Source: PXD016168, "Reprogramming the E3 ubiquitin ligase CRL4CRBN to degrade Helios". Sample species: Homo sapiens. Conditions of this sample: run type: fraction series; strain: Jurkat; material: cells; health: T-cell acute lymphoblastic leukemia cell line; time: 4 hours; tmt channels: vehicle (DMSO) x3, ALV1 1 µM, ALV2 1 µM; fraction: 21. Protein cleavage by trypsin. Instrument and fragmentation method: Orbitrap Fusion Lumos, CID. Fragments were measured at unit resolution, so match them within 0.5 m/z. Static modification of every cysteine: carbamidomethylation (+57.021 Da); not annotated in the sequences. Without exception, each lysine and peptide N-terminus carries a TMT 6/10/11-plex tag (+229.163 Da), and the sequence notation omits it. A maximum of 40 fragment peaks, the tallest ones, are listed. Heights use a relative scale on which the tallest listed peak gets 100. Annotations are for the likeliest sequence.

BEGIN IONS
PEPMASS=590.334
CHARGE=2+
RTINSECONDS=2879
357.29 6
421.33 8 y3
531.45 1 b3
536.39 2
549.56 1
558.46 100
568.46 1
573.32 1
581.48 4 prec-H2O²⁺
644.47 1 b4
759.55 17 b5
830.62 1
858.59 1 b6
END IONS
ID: TTVLDVM[+15.9949]R
Match probability: 0.99
Share of listed intensity explained: 22%; Bonds covered: 4 of 7